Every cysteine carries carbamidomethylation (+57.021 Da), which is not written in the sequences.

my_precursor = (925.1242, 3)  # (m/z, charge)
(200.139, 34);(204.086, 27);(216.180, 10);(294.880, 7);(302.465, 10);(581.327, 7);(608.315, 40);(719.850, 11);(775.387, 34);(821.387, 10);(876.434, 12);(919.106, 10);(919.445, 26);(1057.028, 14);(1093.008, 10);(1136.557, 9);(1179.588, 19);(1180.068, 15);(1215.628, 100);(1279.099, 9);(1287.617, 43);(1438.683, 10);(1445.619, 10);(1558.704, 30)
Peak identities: 200.139 b2, 608.315 y12^2+, 775.387 y8, 876.434 y9, 919.106 precursor-H2O^3+, 919.445 precursor-NH3^3+, 1057.028 y21^2+, 1179.588 y24^2+, 1215.628 y12, 1279.099 y26-NH3^2+, 1287.617 y26^2+, 1445.619 b15, 1558.704 b16
Candidates, best first:
#1 AKSESSASTTSSSSFIPNKTPATNGSTK	high, 90%
Modified residues: none | Intensity explained: 75% | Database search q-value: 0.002 | Neutral mass: 2772.351 Da | Order not fixed by the main ion series: A1-K2, S3-E4, S5-A7, S8-F15, P17-K19, P21-K28

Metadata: The sample material stems from Nasonia vitripennis. The proteins were cleaved with trypsin. Spectrometer: Q Exactive HF.